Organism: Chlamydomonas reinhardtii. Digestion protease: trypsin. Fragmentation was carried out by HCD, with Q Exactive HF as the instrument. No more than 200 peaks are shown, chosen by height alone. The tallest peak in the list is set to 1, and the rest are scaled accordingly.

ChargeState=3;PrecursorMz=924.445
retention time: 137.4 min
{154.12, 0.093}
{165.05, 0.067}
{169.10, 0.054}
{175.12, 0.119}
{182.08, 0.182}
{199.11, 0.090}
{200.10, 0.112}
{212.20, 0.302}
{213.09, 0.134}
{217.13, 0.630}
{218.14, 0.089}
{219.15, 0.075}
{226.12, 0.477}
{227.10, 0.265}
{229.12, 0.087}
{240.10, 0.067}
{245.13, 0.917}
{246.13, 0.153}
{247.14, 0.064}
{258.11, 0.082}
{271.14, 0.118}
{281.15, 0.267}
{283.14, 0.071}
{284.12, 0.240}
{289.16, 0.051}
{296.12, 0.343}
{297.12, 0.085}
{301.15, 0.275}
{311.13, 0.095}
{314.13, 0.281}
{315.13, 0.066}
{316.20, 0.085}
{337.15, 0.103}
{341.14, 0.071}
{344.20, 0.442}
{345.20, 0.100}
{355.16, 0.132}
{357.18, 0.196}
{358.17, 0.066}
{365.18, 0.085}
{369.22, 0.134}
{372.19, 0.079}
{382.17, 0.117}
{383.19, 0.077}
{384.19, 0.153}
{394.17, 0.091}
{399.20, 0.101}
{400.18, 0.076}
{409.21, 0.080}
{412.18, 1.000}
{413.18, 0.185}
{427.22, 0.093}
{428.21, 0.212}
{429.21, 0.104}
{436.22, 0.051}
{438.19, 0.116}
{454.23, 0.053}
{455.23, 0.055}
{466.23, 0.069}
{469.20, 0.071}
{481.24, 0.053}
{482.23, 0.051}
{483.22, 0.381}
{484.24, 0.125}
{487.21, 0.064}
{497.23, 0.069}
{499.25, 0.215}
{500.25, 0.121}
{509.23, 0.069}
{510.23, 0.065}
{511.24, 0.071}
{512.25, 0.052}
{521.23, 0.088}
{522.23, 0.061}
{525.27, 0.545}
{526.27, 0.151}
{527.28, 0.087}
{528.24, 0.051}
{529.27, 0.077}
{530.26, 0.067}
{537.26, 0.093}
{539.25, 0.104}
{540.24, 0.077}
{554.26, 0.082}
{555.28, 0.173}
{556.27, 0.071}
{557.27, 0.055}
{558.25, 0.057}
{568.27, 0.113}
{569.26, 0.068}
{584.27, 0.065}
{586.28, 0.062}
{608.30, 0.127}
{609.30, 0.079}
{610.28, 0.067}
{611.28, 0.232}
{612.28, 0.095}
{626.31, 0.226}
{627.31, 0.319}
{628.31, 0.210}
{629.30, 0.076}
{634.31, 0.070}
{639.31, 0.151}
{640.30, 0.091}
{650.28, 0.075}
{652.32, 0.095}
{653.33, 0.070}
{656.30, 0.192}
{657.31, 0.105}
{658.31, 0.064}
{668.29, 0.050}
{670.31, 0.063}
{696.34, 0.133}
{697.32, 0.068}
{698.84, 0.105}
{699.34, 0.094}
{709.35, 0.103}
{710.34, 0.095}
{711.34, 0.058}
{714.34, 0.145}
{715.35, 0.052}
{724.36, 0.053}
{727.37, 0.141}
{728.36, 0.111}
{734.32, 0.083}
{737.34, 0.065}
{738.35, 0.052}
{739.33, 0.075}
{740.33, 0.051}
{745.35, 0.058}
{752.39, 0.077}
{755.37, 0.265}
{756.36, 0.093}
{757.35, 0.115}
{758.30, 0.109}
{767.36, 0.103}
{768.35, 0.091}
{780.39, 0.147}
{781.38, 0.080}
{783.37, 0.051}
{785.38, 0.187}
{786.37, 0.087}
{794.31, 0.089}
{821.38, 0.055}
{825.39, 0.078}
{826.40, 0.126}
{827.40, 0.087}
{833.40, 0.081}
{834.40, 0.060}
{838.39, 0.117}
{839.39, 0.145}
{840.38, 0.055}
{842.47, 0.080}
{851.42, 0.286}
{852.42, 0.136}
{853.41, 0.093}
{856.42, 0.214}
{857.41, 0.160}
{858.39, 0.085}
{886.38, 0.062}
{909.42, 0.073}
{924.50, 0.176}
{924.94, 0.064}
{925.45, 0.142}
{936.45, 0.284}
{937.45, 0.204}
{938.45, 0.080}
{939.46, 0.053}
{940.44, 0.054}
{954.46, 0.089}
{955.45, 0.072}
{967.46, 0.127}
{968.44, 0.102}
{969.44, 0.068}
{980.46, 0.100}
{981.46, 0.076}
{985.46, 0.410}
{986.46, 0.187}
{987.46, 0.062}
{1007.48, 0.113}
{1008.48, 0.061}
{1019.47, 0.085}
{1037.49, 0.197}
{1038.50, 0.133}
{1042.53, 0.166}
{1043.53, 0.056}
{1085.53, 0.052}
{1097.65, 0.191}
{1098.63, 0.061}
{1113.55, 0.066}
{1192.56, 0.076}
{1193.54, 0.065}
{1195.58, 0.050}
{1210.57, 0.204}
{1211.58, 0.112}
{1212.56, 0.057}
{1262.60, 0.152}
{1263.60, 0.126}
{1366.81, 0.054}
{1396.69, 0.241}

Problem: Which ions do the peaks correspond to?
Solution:
mz,ion
182.08,y1
281.15,y2
525.27,y4
839.39,y7
936.45,y8
1007.48,y9
229.12,b2
357.18,b3
428.21,b4
499.25,b5
627.31,b6
714.34,b7
785.38,b8
856.42,b9
985.46,b10
1210.57,b12
821.38,y7-H2O
481.24,b5-H2O
609.30,b6-H2O
610.28,b6-NH3
767.36,b8-H2O
768.35,b8-NH3
1192.56,b12-H2O
1193.54,b12-NH3
200.10,int GAA
271.14,int QAA
283.14,int GQP
284.12,int PEG
296.12,int PDT-H2O
314.13,int PDT
337.15,int EPQ-H2O
341.14,int QPD
344.20,int PFV
355.16,int EPQ
358.17,int AAQS
399.20,int QAAQ
400.18,int EQAA
412.18,int PEGQ
427.22,int PDTL
509.23,int PEGQP
539.25,int PQPDT
555.28,int PDTLGA
656.30,int PEGQPF
315.13,int PDT M+1
345.20,int PFV M+1
413.18,int PEGQ M+1
429.21,b4 M+1
526.27,y4 M+1
527.28,y4 M+2
657.31,int PEGQPF M+1
658.31,int PEGQPF M+2
715.35,b7 M+1
937.45,y8 M+1
938.45,y8 M+2
986.46,b10 M+1
987.46,b10 M+2

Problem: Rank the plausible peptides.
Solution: VEQAAQSAAEPQPDTLGAAPEGQPFVY (firm)

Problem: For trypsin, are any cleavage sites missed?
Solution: The peptide contains none.

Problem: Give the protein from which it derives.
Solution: Ribosomal protein S1 homologue (S1, Q70DX8), residues 410 to 436.

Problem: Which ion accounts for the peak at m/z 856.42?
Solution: m/z 856.42 is b9: the first 9 residues (VEQAAQSAA), charge 1+.